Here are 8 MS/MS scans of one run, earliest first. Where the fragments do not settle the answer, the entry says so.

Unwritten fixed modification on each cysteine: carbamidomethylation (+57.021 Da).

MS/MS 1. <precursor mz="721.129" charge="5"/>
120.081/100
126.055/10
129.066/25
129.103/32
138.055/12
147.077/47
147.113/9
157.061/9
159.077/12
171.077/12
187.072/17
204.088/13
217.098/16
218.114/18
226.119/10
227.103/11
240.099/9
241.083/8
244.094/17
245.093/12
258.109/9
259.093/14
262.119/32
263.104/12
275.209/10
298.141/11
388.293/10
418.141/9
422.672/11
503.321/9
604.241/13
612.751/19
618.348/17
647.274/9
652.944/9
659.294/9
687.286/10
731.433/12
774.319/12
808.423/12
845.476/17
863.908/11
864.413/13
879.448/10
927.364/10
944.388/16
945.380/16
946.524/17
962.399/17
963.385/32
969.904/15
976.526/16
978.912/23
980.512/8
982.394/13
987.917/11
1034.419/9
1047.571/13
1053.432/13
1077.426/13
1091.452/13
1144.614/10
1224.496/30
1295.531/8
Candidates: {"EQHQ[+0.9840]HSDLDSNQTHSAGTMTSSSSTTNIDDLKK": "toss-up", "EQHQHSDLDSNQ[+0.9840]THSAGTMTSSSSTTNIDDLKK": "long shot", "EQHQHSDLDSN[+0.9840]QTHSAGTMTSSSSTTNIDDLKK": "long shot", "EQ[+0.9840]HQHSDLDSNQTHSAGTMTSSSSTTNIDDLKK": "long shot"}
The site of the modification is ambiguous.
Protein match: Cytoskeleton-associated protein 5 (Ckap5, A2AGT5); Location: 1990-2022; Taxon: Mus musculus
What each peak is for the leading candidate: 147.113 = y1, 275.209 = y2, 388.293 = y3, 503.321 = y4, 618.348 = y5, 731.433 = y6, 845.476 = y7, 946.524 = y8, 1047.571 = y9, 258.109 = b2, 1091.452 = b9, 987.917 = b18 2+, 1053.432 = b19 2+, 129.103 = y1-H2O, 240.099 = b2-H2O, 241.083 = b2-NH3, 978.912 = b18-H2O 2+

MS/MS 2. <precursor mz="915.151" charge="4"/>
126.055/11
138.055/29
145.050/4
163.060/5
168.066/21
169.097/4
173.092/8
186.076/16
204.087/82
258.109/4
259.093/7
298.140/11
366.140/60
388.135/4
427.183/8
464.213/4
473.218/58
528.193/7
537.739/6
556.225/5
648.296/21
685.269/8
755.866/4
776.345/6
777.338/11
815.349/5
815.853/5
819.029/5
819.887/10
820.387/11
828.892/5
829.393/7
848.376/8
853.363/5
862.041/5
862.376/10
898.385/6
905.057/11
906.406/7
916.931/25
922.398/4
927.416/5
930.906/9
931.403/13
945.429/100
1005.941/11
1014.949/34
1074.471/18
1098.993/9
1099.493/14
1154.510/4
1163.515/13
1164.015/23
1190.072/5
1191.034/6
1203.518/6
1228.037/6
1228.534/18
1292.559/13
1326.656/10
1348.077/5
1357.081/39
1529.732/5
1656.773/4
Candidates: {"EQEAEKVDEEEGEKTEPAPAEEQ[+0.9840]EPAEGTDQ[+0.9840]AR": "very likely"}
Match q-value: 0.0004; Protein match: A-kinase anchor protein 12 (Akap12, Q9WTQ5); Location: 316-348; Taxon: Mus musculus; Residues whose order the peaks leave open: E1-Q2, E3-K14, T15-E16, P17-A18, P19-A20, G28-R33
What each peak is: 648.296 = y6, 777.338 = y7, 848.376 = y8, 945.429 = y9, 473.218 = y9 2+, 1074.471 = y10, 537.739 = y10 2+, 1203.518 = y11, 815.349 = y15 2+, 258.109 = b2, 815.853 = b14 2+, 930.906 = b16 2+, 1014.949 = b18 2+, 1098.993 = b20 2+, 1163.515 = b21 2+, 1228.037 = b22 2+, 819.029 = b22 3+, 1292.559 = b23 2+, 862.041 = b23 3+, 1357.081 = b24 2+, 905.057 = b24 3+, 927.416 = y9-H2O, 464.213 = y9-H2O 2+, 922.398 = b16-NH3 2+, 1005.941 = b18-H2O 2+, 1154.510 = b21-H2O 2+, 1348.077 = b24-H2O 2+, 169.097 = internal PA, 259.093 = internal EE, 298.140 = internal EPA, 388.135 = internal EEE, 427.183 = internal PAEE, 556.225 = internal PAEEQ[+0.9840], 685.269 = internal PAEEQ[+0.9840]E, 862.376 = b23 3+ isotope, 931.403 = b16 2+ isotope, 1099.493 = b20 2+ isotope, 1164.015 = b21 2+ isotope, 1228.534 = b22 2+ isotope

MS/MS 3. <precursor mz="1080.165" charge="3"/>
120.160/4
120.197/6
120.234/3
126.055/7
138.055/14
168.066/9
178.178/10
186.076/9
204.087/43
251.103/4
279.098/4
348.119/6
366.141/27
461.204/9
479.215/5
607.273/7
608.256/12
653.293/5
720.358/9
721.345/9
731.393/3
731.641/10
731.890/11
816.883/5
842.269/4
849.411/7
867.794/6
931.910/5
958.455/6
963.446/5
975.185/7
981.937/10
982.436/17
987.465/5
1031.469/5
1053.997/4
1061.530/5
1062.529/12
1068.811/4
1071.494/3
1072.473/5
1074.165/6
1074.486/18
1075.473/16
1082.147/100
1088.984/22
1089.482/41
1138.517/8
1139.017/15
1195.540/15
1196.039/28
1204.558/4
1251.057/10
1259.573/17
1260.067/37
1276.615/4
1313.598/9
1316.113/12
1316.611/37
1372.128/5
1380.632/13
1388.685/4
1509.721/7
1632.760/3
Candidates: {"DYSLQIQ[+0.9840]NVDVTDDGPYTCSVQTQHTPR": "toss-up", "DYSLQ[+0.9840]IQNVDVTDDGPYTCSVQTQHTPR": "long shot"}
The site of the modification is ambiguous.
What each peak is for the leading candidate: 981.937 = y17 2+, 1031.469 = y18 2+, 1088.984 = y19 2+, 1138.517 = y20 2+, 1195.540 = y21 2+, 1260.067 = y22 2+, 1316.611 = y23 2+, 1380.632 = y24 2+, 958.455 = y25 3+, 987.465 = y26 3+, 279.098 = b2, 479.215 = b4, 607.273 = b5, 720.358 = b6, 963.446 = b8, 1276.615 = b11, 1251.057 = y22-H2O 2+, 1372.128 = y24-NH3 2+, 348.119 = b3-H2O, 461.204 = b4-H2O, 1259.573 = b11-NH3, 251.103 = a2, 1074.165 = p-H2O 3+, 1074.486 = p-NH3 3+, 982.436 = y17 2+ isotope, 1089.482 = y19 2+ isotope, 1139.017 = y20 2+ isotope, 1196.039 = y21 2+ isotope

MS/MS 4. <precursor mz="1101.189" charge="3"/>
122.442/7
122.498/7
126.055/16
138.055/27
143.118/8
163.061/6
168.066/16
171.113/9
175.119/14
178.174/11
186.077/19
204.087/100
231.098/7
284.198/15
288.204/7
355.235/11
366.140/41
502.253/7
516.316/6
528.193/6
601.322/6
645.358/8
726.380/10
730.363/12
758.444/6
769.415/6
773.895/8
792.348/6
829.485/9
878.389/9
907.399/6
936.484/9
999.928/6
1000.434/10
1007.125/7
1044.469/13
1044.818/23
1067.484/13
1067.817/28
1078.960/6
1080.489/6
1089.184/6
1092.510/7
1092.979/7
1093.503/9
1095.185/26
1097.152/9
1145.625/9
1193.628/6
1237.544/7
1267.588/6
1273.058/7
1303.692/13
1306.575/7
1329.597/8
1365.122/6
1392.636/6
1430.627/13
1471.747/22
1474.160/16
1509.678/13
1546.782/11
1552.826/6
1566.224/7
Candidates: {"AVLASMDNENM[+15.9949]HTPDIGGQ[+0.9840]GTTSQAIQ[+0.9840]DIIR": "very likely"}
Protein match: Isocitrate dehydrogenase [NAD] subunit gamma 1, mitochondrial (Idh3g, P70404); Location: 351-381; Taxon: Mus musculus; Residues whose order the peaks leave open: A1-V2, S5-M6, D7-I16, G17-Q19, G20-T21, T22-Q24, D28-I29
What each peak is: 175.119 = y1, 288.204 = y2, 516.316 = y4, 645.358 = y5, 758.444 = y6, 829.485 = y7, 1145.625 = y10, 1303.692 = y12, 1546.782 = y15, 773.895 = y15 2+, 1365.122 = y25 2+, 1474.160 = y27 2+, 1509.678 = y28 2+, 1566.224 = y29 2+, 171.113 = b2, 284.198 = b3, 355.235 = b4, 878.389 = b16 2+, 999.928 = b19 2+, 1078.960 = b21 2+, 1471.747 = y14-H2O, 143.118 = a2, 1095.185 = p-H2O 3+, 528.193 = internal ENM[+15.9949]H, 1000.434 = b19 2+ isotope

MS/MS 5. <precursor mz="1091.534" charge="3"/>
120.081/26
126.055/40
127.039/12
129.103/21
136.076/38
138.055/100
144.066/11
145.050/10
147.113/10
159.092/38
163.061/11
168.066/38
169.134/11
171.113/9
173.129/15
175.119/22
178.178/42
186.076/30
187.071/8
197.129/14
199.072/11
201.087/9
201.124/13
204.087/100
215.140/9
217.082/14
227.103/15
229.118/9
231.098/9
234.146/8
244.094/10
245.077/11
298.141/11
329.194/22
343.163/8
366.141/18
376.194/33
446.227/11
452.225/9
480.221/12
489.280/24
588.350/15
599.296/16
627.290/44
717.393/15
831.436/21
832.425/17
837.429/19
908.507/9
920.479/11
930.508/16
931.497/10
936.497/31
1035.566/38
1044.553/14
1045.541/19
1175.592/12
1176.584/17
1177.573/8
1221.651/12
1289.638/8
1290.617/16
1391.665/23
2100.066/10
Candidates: {"LNDHFPLVVWQTGSGTQTNMN[+0.9840]VNEVISNR via the M+1 peak": "long shot", "LNDHFPLVVWQTGSGTQ[+0.9840]TN[+0.9840]MNVNEVISNR": "long shot", "LNDHFPLVVWQ[+0.9840]TGSGTQTN[+0.9840]MNVNEVISNR": "long shot", "LNDHFPLVVWQTGSGTQ[+0.9840]TNMN[+0.9840]VNEVISNR": "long shot"}
What each peak is for the leading candidate: 175.119 = y1, 376.194 = y3, 489.280 = y4, 588.350 = y5, 717.393 = y6, 831.436 = y7, 930.508 = y8, 1045.541 = y9, 1176.584 = y10, 1290.617 = y11, 1391.665 = y12, 343.163 = b3, 480.221 = b4, 627.290 = b5, 837.429 = b7, 936.497 = b8, 1035.566 = b9, 1221.651 = b10, 452.225 = a4, 599.296 = a5, 908.507 = a8, 120.081 = imm(F), 159.092 = imm(W)

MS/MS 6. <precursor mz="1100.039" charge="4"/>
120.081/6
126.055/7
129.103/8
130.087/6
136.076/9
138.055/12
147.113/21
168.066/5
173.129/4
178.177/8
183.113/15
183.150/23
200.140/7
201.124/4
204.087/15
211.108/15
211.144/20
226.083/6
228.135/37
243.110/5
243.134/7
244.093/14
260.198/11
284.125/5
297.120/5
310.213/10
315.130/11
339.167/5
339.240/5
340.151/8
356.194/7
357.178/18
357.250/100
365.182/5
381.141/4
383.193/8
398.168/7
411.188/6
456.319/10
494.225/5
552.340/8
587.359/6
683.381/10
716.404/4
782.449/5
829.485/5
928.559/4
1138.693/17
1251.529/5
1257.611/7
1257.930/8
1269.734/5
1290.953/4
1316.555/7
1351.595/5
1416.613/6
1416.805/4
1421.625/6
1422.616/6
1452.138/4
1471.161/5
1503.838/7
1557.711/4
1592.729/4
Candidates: {"LNQ[+0.9840]ATVTSNRPGLFYGQ[+0.9840]CSEICGSNHSFMPIVLEMVPLK": "long shot", "LNQ[+0.9840]ATVTSN[+0.9840]RPGLFYGQCSEICGSNHSFMPIVLEMVPLK": "long shot", "LNQ[+0.9840]ATVTSNRPGLFYGQCSEICGSN[+0.9840]HSFMPIVLEMVPLK": "long shot", "LNQ[+0.9840]ATVTSNRPGLFYGQCSEICGSNHSFMPIVLEMVPLK via the M+1 peak": "long shot"}
What each peak is for the leading candidate: 147.113 = y1, 260.198 = y2, 357.250 = y3, 456.319 = y4, 587.359 = y5, 716.404 = y6, 829.485 = y7, 928.559 = y8, 1138.693 = y10, 1269.734 = y11, 1416.805 = y12, 1503.838 = y13, 228.135 = b2, 357.178 = b3, 129.103 = y1-H2O, 130.087 = y1-NH3, 339.240 = y3-H2O, 211.108 = b2-NH3, 339.167 = b3-H2O, 340.151 = b3-NH3, 411.188 = b4-NH3, 200.140 = a2, 173.129 = internal TV-CO, 183.113 = internal TV-H2O, 183.150 = internal PI-CO, 201.124 = internal TV, 211.144 = internal PI, 243.134 = internal EI, 244.093 = internal NQ[+0.9840], 310.213 = internal PIV, 315.130 = internal NQ[+0.9840]A, 552.340 = internal PIVLE, 683.381 = internal PIVLEM, 120.081 = imm(F), 136.076 = imm(Y)

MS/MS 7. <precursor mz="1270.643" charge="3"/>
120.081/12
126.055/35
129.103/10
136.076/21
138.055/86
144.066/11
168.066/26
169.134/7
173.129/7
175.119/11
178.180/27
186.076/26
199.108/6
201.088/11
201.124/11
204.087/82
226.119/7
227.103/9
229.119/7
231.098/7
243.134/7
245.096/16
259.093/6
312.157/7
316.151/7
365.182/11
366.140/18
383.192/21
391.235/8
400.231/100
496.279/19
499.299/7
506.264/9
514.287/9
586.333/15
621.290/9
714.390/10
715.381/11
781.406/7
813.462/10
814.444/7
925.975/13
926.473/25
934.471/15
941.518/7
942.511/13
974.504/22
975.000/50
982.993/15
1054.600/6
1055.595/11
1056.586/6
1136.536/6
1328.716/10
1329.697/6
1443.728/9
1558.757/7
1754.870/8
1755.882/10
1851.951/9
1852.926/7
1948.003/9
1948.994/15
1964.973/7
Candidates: {"EALSIIGDINTTTVSTPM[+15.9949]PPPVDDSWLQ[+0.9840]VQSVPAGR via the M+1 peak": "very likely"}
Residues whose order the peaks leave open: E1-A2, L3-I5, I6-T13, V14-M18, P21-V22, S25-W26, P33-G35
What each peak is: 175.119 = y1, 400.231 = y4, 499.299 = y5, 586.333 = y6, 714.390 = y7, 813.462 = y8, 942.511 = y9, 1055.595 = y10, 1328.716 = y12, 1443.728 = y13, 1558.757 = y14, 1754.870 = y16, 1851.951 = y17, 926.473 = y17 2+, 1948.994 = y18, 975.000 = y18 2+, 201.088 = b2, 514.287 = b5, 1329.697 = b13, 383.192 = b4-H2O, 496.279 = b5-H2O, 781.406 = b8-H2O, 226.119 = internal PAG, 312.157 = internal PVD, 391.235 = internal PPPV, 506.264 = internal PPPVD, 621.290 = internal PPPVDD, 1755.882 = y16 isotope

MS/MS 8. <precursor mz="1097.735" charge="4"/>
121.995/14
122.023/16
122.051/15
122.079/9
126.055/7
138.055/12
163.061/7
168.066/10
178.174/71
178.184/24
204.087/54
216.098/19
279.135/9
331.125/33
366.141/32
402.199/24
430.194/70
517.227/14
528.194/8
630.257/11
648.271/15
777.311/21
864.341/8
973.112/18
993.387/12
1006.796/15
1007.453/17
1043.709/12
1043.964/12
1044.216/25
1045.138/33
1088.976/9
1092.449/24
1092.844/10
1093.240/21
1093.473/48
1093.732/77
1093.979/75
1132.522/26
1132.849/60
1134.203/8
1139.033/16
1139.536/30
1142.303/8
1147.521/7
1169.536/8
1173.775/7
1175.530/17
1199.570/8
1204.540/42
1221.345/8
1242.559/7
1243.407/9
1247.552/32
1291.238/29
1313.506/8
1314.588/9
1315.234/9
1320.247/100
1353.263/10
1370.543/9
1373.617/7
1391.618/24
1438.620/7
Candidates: {"SQN[+0.9840]VSMESEVYDTPENIVHGSGSQLFDHVAECLGDFMEK via the M+1 peak": "long shot", "SQN[+0.9840]VSMESEVYDTPENIVHGSGSQ[+0.9840]LFDHVAECLGDFMEK": "long shot", "SQN[+0.9840]VSMESEVYDTPEN[+0.9840]IVHGSGSQLFDHVAECLGDFMEK": "long shot"}
What each peak is for the leading candidate: 1043.709 = y37 4+, 216.098 = b2, 331.125 = b3, 430.194 = b4, 517.227 = b5, 648.271 = b6, 777.311 = b7, 864.341 = b8, 993.387 = b9, 1092.449 = b10, 1370.543 = b12, 630.257 = b6-H2O, 402.199 = a4, 1043.964 = y37 4+ isotope, 1044.216 = y37 4+ 2nd isotope

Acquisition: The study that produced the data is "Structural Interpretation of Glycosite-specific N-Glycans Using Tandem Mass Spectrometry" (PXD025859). Proteins reduced (DTT), alkylated (iodoacetamide), trypsin digested twice, desalted on C18/HLB; intact glycopeptides enriched by Oasis MAX and/or ZIC-HILIC in different orders; some treated with exoglycosidases; LC-MS/MS on Orbitrap Fusion Lumos with stepped collision energy. Sample details: organism: Mus musculus; material: brain; treatment: sialidase. Digestion protease: trypsin. Spectra were recorded on Orbitrap Fusion Lumos using HCD fragmentation.